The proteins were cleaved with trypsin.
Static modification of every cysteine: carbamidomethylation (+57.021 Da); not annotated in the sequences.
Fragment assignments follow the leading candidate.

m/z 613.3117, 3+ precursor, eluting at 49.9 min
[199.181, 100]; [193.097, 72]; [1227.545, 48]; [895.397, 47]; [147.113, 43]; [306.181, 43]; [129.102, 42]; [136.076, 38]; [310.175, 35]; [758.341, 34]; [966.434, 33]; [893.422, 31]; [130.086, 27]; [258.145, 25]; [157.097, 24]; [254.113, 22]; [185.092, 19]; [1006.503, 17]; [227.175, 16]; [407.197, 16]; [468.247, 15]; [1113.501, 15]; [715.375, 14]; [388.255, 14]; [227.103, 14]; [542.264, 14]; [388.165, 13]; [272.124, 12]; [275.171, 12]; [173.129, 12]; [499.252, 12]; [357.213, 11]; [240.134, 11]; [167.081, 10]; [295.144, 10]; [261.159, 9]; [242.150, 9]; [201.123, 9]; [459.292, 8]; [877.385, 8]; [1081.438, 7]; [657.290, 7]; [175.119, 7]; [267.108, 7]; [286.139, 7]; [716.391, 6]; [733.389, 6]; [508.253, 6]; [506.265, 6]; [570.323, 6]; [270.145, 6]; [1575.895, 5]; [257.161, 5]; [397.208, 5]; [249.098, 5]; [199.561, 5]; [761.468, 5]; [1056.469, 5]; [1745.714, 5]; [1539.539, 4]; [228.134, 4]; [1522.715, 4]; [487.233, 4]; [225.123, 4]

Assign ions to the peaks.
199.181	a2
1227.545	y10
895.397	y7
147.113	y1
129.102	y1-H2O
136.076	imm. Y
310.175	y2
758.341	y6
966.434	y8
130.086	y1-NH3
157.097	int(PS-CO)
254.113	int(PSS-H2O)
185.092	int(PS)
227.175	b2
1113.501	y9
542.264	y4
272.124	int(PSS)
173.129	int(SI-CO)
499.252	int(PSSIN)
167.081	int(PS-H2O)
201.123	int(SI)
877.385	y7-H2O
657.290	y5
228.134	int(IN)

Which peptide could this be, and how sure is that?
LIPSSINFAHTDTMYK (99%)

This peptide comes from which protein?
Thioredoxin_16 domain-containing protein (A0A3Q0KFR7), residues 7 to 22.

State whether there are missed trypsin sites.
No site was missed.

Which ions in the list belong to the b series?
b2.

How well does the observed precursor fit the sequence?
Since the calculated m/z is 613.3100, the error works out to +2.9 ppm.